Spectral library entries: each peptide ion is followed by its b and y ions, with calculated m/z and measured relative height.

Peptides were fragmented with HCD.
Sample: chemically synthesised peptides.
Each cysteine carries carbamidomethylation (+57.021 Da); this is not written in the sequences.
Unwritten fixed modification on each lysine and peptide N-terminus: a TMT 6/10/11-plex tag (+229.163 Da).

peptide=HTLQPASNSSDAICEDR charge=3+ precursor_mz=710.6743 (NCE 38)
(175.119, 28) [y1],
(184.118, 1) [b1²⁺],
(234.642, 7) [b2²⁺],
(290.146, 15) [y2],
(291.184, 6) [b3²⁺],
(355.213, 52) [b4²⁺],
(367.229, 26) [b1],
(403.740, 8) [b5²⁺],
(419.188, 7) [y3],
(439.258, 5) [b6²⁺],
(468.277, 45) [b2],
(482.774, 1) [b7²⁺],
(579.219, 26) [y4],
(581.361, 60) [b3],
(684.341, 2) [b11²⁺],
(692.303, 15) [y5],
(709.419, 100) [b4],
(763.340, 40) [y6],
(877.509, 6) [b6],
(878.367, 17) [y7],
(964.541, 2) [b7],
(965.399, 20) [y8],
(1052.431, 17) [y9],
(1166.474, 13) [y10],
(1253.506, 21) [y11],
(1324.543, 5) [y12],
(1421.596, 11) [y13]

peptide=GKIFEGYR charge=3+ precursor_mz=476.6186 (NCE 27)
(175.119, 40) [y1],
(322.728, 9) [b2²⁺],
(379.270, 14) [b3²⁺],
(395.204, 44) [y3],
(452.805, 13) [b4²⁺],
(517.326, 100) [b5²⁺],
(524.246, 3) [y4],
(545.837, 65) [b6²⁺],
(571.332, 3) [y7²⁺],
(627.368, 64) [b7²⁺],
(671.315, 5) [y5],
(784.399, 2) [y6]

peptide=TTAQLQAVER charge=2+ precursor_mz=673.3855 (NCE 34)
(175.119, 100) [y1],
(304.162, 8) [y2],
(331.218, 33) [b1],
(403.230, 5) [y3],
(432.266, 16) [b2],
(474.267, 9) [y4],
(503.303, 17) [b3],
(602.326, 9) [y5],
(631.361, 46) [b4],
(715.410, 12) [y6],
(744.445, 23) [b5],
(843.468, 8) [y7],
(872.504, 17) [b6],
(914.505, 12) [y8],
(943.541, 18) [b7],
(1015.553, 21) [y9],
(1042.609, 11) [b8],
(1171.652, 17) [b9]

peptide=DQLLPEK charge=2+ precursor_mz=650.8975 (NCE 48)
(345.197, 75) [b1],
(376.276, 38) [y1],
(473.256, 100) [b2],
(505.318, 8) [y2],
(586.340, 45) [b3],
(602.371, 41) [y3],
(699.424, 11) [b4],
(715.455, 6) [y4]